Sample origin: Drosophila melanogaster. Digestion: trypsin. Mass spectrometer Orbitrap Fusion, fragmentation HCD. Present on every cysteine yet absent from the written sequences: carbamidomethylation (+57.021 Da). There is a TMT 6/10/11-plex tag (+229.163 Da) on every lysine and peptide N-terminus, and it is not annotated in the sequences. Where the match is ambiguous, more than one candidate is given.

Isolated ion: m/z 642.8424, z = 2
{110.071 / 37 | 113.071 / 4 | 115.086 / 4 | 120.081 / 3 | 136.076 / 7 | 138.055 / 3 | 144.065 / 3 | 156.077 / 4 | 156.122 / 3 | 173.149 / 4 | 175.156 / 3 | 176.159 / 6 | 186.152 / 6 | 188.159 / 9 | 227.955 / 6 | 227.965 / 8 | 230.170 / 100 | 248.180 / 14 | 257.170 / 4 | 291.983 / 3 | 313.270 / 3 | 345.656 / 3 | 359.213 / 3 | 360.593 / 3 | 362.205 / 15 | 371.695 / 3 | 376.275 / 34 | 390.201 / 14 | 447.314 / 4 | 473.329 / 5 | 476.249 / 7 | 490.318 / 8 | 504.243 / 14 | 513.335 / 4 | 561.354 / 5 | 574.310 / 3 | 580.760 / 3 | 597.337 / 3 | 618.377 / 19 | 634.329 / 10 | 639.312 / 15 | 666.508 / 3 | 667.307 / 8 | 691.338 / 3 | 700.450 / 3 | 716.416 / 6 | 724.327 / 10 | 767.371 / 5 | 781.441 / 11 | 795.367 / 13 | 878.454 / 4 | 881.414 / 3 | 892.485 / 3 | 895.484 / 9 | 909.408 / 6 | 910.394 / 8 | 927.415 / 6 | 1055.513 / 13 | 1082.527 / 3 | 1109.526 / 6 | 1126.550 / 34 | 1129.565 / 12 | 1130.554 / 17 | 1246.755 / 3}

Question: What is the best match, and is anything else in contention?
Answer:
* CNYGANK	99%

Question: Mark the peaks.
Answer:
whole tag: 230.170
y(1): 376.275
y(4): 618.377
a(1): 362.205
a(3): 639.312
b(1): 390.201
b(2): 504.243
b(5): 795.367
y(5): 781.441
b(4): 724.327
precursor-NH3++: 634.329
y(6): 895.484
b(3): 667.307
y(2): 490.318
a(2): 476.249
imm(Y): 136.076
b(6): 909.408
a(5): 767.371
y(3): 561.354
y(6)-NH3: 878.454
a(6): 881.414

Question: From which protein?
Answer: Uncharacterized Golgi apparatus membrane protein-like protein CG5021 (CG5021, Q8IQC1), residues 177 to 183; number of other genes with the same peptide: 1.

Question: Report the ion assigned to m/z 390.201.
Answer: m/z 390.201, ion b(1), the first residue (C), charge 1+.